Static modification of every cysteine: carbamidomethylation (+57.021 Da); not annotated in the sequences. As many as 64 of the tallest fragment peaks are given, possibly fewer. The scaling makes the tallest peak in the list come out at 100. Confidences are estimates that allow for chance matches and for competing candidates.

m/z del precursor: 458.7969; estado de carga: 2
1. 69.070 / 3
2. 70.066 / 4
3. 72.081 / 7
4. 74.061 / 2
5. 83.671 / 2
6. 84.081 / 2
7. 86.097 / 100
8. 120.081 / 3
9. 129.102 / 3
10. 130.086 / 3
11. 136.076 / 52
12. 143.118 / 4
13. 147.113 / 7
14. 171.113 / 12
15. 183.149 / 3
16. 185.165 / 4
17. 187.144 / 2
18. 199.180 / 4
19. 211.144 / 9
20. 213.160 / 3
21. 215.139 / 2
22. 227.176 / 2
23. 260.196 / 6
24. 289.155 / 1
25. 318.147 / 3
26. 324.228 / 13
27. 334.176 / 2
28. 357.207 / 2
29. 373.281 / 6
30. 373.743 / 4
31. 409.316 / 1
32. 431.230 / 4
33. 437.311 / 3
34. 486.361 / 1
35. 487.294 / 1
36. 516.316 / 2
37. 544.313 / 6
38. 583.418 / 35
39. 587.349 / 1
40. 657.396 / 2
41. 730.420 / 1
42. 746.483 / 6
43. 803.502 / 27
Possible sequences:
  IGYPIIIK (prob. 99%)
Calculated monoisotopic mass: 915.5793 Da | Mass error: -0.1 ppm | Precursor neutral mass: 915.579 Da
Fragment matches: 147.113 = y1; 260.196 = y2; 373.281 = y3; 486.361 = y4; 583.418 = y5; 746.483 = y6; 373.743 = y6++; 803.502 = y7; 171.113 = b2; 334.176 = b3; 431.230 = b4; 544.313 = b5; 657.396 = b6; 129.102 = y1-H2O; 130.086 = y1-NH3; 143.118 = a2; 516.316 = a5; 183.149 = PI-CO internal; 199.180 = II-CO internal; 211.144 = PI internal; 227.176 = II internal; 318.147 = GYP internal; 324.228 = PII internal; 437.311 = PIII internal; 487.294 = YPII internal; 70.066 = imm P; 84.081 = imm K-NH3; 86.097 = imm L/I; 136.076 = imm Y

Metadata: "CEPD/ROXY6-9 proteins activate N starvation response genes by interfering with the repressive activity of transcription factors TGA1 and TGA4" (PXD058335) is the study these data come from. Organism: Arabidopsis thaliana. Sample conditions: strain: Col-0; material: root; treatment: biotin 150 µM, 1 h; extract: streptavidin pull-down of biotinylated proteins. Protease: trypsin. MS used: Q Exactive HF. The software merged each recognised isotope cluster into one peak at charge 1.